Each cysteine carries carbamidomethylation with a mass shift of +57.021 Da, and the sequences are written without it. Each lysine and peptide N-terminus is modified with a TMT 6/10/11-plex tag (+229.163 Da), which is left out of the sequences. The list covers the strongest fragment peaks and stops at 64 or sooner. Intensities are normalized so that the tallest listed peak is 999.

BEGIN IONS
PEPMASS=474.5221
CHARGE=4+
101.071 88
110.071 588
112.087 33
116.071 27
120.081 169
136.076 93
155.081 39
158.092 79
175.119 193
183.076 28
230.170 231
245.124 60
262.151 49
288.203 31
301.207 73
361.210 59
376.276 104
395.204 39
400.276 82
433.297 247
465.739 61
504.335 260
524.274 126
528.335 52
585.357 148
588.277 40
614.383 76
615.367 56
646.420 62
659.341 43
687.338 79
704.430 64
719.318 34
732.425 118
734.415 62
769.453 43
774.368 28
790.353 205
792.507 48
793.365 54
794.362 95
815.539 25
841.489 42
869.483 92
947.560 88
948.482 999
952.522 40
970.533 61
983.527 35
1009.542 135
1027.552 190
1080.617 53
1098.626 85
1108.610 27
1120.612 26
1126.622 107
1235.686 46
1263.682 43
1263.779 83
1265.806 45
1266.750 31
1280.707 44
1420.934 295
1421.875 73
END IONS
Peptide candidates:
  AVQGFHTGVHQAGK [0.99]
Mods: only the fixed ones
Chemical formula: C79[13C]8H137N23[15N]2O22
Monoisotopic mass: 1894.0579 Da
Bonds covered: 13 of 13
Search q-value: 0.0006
Source protein: Suprabasin (SBSN, Q6UWP8)
Protein positions: 476-489
Neutral mass: 1894.059 Da
Order not fixed by the main ion series: none
Annotated peaks: 110.071 imm(H), 504.335 y3, 433.297 y2, 230.170 intact tag, 1027.552 b8, 120.081 imm(F), 585.357 b4, 1009.542 b8-H2O, 732.425 b5, 1126.622 b9, 376.276 y1, 869.483 b6, 101.071 imm(Q), 1098.626 a9, 400.276 b2, 614.383 y4-H2O, 301.207 b1, 704.430 a5, 970.533 b7, 615.367 y4-NH3, 528.335 b3, 1235.686 a10, 769.453 y5, 1263.682 b10, 841.489 a6, 952.522 b7-H2O, 395.204 internal HTGV, 1108.610 b9-H2O

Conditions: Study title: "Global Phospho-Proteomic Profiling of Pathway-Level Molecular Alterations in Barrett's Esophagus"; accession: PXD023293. Organism of origin: Homo sapiens. The sample: material: esophageal biopsy; multiplexed: Barrett's esophagus, paired adjacent normal and non-Barrett's control biopsies. Digestion was done with trypsin. Mass spectrometer used: Q Exactive HF-X. Fragment m/z values are singly charged equivalents where a charge could be assigned, and as recorded otherwise.